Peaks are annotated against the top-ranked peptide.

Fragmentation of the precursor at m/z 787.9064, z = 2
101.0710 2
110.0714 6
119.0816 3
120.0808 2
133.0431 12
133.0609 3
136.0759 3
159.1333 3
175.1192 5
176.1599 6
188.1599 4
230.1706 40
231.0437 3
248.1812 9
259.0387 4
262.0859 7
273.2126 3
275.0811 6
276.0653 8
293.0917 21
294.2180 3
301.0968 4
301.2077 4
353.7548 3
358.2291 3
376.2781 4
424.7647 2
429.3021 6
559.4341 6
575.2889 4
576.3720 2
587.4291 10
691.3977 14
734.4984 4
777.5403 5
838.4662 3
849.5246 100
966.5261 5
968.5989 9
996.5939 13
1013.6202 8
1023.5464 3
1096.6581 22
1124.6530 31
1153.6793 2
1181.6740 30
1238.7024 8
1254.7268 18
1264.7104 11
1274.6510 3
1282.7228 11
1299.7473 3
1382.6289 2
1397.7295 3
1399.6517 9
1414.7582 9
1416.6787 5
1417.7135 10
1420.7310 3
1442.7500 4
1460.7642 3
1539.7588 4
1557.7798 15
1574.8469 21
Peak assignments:
  101.0710 immonium Q
  120.0808 immonium F
  133.0431 immonium C(cam)
  133.0609 y1+
  230.1706 whole tag
  262.0859 internal TC[Carbamidomethyl]
  275.0811 y2-H2O+
  276.0653 y2-NH3+
  293.0917 y2+
  559.4341 a1+
  587.4291 b1+
  734.4984 b2+
  849.5246 b3+
  968.5989 a4+
  996.5939 b4+
  1096.6581 a5+
  1124.6530 b5+
  1153.6793 a6+
  1181.6740 b6+
  1254.7268 a7+
  1264.7104 b7-H2O+
  1282.7228 b7+
  1414.7582 a8+
  1442.7500 b8+
Proposed peptide: [TMT6plex]-K[TMT6plex]FDFQGTC[Carbamidomethyl]N (99%)
Modified residues: a TMT 6/10/11-plex tag on the N-terminus, a TMT 6/10/11-plex tag on K1 and carbamidomethylation on C8
Molecular formula: C64[13C]8H109N15[15N]2O20S
Error: +1.1 ppm
Intensity explained: 64%
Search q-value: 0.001
Source protein: IgGFc-binding protein (FCGBP, Q9Y6R7)
Species: Homo sapiens
Neutral mass: 1573.798 Da

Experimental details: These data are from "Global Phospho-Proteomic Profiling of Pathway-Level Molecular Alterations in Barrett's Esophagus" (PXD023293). The material is from Homo sapiens. Pilot study mapping proteome and phosphoproteome changes in Barrett's esophagus lesions versus paired adjacent normal squamous tissue and biopsies from non-Barrett's patients. Two cohorts of ten biopsies each (discovery, deeply fractionated; validation, shallow) were TMT-multiplexed, with phosphopeptide enrichment. Sample conditions: material: esophageal biopsy; multiplexed: Barrett's esophagus, paired adjacent normal and non-Barrett's control biopsies. Proteins were cut into peptides with trypsin. The data come from Q Exactive HF-X. Multiply charged fragments may be listed at their singly charged m/z, since the data were charge-deconvoluted.